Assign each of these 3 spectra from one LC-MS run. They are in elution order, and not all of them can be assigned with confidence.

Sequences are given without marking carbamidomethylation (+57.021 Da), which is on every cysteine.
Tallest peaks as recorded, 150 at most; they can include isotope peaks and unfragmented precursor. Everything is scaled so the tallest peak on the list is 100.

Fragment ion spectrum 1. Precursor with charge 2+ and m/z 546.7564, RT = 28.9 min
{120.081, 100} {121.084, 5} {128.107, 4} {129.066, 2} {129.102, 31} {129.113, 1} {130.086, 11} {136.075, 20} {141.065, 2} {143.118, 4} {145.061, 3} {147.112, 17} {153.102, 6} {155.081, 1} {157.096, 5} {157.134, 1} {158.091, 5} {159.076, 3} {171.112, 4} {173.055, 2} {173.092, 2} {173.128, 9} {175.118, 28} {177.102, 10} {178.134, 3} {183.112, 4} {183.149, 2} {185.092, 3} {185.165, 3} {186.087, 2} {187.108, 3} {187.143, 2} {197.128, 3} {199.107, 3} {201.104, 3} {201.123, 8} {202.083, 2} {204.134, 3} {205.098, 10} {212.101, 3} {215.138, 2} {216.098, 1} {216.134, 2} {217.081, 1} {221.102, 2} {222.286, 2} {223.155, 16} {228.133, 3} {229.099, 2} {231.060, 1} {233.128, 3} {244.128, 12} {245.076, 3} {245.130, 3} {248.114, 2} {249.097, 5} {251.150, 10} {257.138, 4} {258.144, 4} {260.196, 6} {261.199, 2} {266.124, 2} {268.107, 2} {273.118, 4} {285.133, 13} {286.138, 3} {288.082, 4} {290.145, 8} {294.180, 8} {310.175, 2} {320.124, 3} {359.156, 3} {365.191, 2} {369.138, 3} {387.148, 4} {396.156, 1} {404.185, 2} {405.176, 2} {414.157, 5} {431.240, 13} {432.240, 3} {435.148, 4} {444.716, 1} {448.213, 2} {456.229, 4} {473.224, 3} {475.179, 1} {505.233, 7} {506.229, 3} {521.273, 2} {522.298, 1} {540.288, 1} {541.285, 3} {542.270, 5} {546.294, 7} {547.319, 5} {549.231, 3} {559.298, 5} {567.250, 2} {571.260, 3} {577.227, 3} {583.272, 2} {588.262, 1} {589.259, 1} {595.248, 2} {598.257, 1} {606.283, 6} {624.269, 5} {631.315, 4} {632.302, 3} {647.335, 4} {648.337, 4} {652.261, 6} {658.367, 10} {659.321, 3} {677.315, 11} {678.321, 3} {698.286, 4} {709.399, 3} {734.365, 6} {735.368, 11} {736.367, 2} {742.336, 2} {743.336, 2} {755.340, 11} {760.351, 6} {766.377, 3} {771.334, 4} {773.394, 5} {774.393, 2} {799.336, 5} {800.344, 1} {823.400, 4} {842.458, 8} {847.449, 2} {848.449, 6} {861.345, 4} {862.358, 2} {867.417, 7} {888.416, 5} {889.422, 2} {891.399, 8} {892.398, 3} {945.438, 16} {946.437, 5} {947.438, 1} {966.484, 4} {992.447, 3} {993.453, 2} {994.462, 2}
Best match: FGN(+0.98)DVQHFK (0.99)
Elemental formula: C50H69N13O15
Theoretical neutral mass: 1091.5036 Da
Error: -4.9 ppm
Matched peaks: 147.112 y1, 294.180 y2, 431.240 y3, 559.298 y4, 658.367 y5, 773.394 y6, 888.416 y7, 444.716 y7^2, 945.438 y8, 473.224 y8^2, 205.098 b2, 320.124 b3, 435.148 b4, 799.336 b7, 129.102 y1-H2O, 130.086 y1-NH3, 541.285 y4-H2O, 542.270 y4-NH3, 177.102 a2, 288.082 int GN(+0.98)D, 365.191 int VQH, 387.148 int GN(+0.98)DV, 120.081 Imm-F, 121.084 Imm-F+i, 432.240 y3+i, 774.393 y6+i, 800.344 b7+i, 889.422 y7+i, 946.437 y8+i, 947.438 y8+2i

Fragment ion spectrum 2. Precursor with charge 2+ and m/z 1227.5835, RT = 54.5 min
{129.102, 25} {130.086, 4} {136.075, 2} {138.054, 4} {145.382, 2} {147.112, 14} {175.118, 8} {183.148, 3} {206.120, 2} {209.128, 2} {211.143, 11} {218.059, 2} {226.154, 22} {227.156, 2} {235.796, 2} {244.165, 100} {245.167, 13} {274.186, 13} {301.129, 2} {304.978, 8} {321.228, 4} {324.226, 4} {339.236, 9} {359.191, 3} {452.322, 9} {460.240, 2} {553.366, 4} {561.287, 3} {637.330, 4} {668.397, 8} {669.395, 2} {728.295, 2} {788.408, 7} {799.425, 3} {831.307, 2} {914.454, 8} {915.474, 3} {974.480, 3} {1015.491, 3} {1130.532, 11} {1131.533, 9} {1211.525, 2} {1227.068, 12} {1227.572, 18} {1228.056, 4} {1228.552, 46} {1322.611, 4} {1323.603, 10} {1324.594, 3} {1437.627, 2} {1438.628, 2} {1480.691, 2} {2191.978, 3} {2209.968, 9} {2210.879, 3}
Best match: KPLLTDMDTN(+0.98)GYEANNLTTDPK selected as M+2 (0.65); alternatively KPLLTDMDTNGYEAN(+0.98)NLTTDPK selected as M+2 (0.20)
Matched peaks (best match): 147.112 y1, 244.165 y2, 359.191 y3, 460.240 y4, 561.287 y5, 788.408 y7, 1322.611 y12, 1437.627 y13, 226.154 b2, 339.236 b3, 452.322 b4, 553.366 b5, 668.397 b6, 799.425 b7, 914.454 b8, 1015.491 b9, 1130.532 b10, 129.102 y1-H2O, 130.086 y1-NH3, 2209.968 y20-NH3, 209.128 b2-NH3, 321.228 b3-H2O, 2191.978 b20-NH3, 183.148 int PL-CO, 211.143 int PL, 324.226 int PLL, 136.075 Imm-Y, 227.156 b2+i, 245.167 y2+i, 669.395 b6+i, 1131.533 b10+i, 1323.603 y12+i, 1438.628 y13+i

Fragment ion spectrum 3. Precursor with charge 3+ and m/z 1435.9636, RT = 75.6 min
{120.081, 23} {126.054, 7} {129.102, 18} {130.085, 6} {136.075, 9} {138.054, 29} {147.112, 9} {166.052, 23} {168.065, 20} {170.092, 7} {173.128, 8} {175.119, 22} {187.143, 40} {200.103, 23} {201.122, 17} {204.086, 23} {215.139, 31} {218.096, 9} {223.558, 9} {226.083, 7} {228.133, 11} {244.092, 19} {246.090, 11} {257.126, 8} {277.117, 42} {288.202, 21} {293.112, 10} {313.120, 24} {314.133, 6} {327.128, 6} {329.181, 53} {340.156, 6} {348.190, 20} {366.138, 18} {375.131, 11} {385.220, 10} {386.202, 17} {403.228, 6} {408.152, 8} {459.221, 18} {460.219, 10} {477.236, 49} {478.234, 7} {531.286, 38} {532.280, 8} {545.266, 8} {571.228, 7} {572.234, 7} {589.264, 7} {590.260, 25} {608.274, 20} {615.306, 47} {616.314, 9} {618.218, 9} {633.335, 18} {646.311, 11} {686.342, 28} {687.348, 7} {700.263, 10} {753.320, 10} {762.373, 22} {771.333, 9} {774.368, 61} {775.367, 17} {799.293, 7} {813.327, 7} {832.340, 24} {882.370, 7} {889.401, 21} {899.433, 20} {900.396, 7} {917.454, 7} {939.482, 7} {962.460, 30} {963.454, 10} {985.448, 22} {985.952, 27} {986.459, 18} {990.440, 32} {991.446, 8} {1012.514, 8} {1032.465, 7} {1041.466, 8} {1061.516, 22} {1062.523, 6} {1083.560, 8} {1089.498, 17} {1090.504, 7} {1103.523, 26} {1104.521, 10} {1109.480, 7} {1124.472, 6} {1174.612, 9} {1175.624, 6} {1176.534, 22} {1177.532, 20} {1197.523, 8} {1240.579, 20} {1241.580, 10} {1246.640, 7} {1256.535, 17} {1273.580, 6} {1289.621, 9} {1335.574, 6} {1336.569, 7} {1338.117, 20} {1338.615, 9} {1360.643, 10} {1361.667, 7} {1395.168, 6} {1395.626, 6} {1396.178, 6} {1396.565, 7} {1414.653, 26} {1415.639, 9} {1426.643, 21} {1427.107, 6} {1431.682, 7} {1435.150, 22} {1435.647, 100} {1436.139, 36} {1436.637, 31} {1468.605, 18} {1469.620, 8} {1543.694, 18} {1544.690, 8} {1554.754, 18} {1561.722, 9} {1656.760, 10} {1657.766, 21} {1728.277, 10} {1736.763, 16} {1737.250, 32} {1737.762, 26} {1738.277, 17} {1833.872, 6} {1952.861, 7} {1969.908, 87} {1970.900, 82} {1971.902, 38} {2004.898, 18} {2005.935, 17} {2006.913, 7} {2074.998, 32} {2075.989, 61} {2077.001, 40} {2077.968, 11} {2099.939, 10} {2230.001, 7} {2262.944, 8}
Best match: TLNMENEPDNEEVDEATRPN(+0.98)GDYDTELQALHEMVQQK selected as M+2 (0.75); alternatively TLNMENEPDN(+0.98)EEVDEATRPNGDYDTELQALHEMVQQK selected as M+2 (0.10); alternatively anything else (0.15)
Matched peaks (best match): 147.112 y1, 403.228 y3, 633.335 y5, 762.373 y6, 899.433 y7, 1012.514 y8, 1083.560 y9, 1554.754 y13, 2004.898 y17, 1736.763 y30^2, 215.139 b2, 329.181 b3, 589.264 b5, 832.340 b7, 129.102 y1-H2O, 130.085 y1-NH3, 386.202 y3-NH3, 1728.277 y30-NH3^2, 572.234 b5-NH3, 187.143 a2, 136.075 Imm-Y, 1737.250 y30^2+i, 1737.762 y30^2+2i, 1738.277 y30^2+3i

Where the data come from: Sample organism: Mus musculus. Sample conditions: material: male germ cells; fraction: fraction 1. Protease for the digest: trypsin. Acquisition: HCD on Q Exactive HF.